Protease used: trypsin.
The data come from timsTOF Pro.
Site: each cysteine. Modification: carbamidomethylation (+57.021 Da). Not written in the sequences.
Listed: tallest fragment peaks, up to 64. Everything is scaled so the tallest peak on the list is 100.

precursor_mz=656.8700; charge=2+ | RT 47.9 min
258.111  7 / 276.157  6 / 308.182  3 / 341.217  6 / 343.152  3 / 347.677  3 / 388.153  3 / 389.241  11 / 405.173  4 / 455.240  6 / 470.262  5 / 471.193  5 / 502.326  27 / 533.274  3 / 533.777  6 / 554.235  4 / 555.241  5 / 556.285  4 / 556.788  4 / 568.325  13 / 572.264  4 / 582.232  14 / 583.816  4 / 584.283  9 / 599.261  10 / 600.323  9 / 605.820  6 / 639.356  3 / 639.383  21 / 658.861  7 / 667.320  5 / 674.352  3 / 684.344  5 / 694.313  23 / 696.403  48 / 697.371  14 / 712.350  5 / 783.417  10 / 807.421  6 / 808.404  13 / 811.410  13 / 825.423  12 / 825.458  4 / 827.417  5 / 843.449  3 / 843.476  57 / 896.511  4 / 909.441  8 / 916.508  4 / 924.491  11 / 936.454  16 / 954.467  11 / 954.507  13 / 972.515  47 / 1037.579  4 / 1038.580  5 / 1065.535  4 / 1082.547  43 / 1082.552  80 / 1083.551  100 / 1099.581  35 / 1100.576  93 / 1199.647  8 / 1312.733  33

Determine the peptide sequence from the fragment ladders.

The precursor, m/z 656.8700 with charge state 2+, has neutral mass 1311.725 Da.

For the y series, read from the C-terminus and start from water plus a proton (19.018):
y2 276.157: +257.139 = possibly E + K, or R + T (order not shown)
y3 389.241: +113.084 = L/I
y4 502.326: +113.085 = L/I
y5 639.383: +137.057 = H
y6 696.403: +57.020 = G
y7 843.476: +147.073 = F
y8 972.515: +129.039 = E
y9 1100.576: +128.061 = Q
y10 1199.647: +99.071 = V
Remaining mass between the last y ion and MH+: 113.09 = L/I

b-ion ladder, read starting at the N-terminus, from a single proton (1.007):
b? 341.217: +340.210 = a gap of unknown composition
b? 470.262: +129.045 = E
b? 674.352: +204.090 = possibly F + G (order not shown)
b? 811.410: +137.058 = H
b? 924.491: +113.081 = L/I
b? 1037.579: +113.088 = L/I
(MH+ - H2O) less the final b ion: 257.14 = possibly E + K, or R + T (order not shown)

Sequence with mass gaps: LVQEFGHLL(257.139 Da). Leu and Ile weigh the same, so both are written L.

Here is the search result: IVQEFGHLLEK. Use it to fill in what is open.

EK weighs 257.138, for the gap of 257.139.
The whole peptide comes to 1311.719 Da, against 1311.725 measured.

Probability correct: 0.99
Assigned peaks:
QE internal	258.111
y2	276.157
b3	341.217
y3	389.241
FGHL internal	455.240
b4	470.262
y4	502.326
b10^2	583.816
y10^2	600.323
y5	639.383
b6	674.352
y6	696.403
a7	783.417
b7	811.410
y7-H2O	825.458
y7	843.476
b8	924.491
y8-H2O	954.507
y8	972.515
b9	1037.579
y9-H2O	1082.552
y9-NH3	1083.551
y9	1100.576
y10	1199.647
prec	1312.733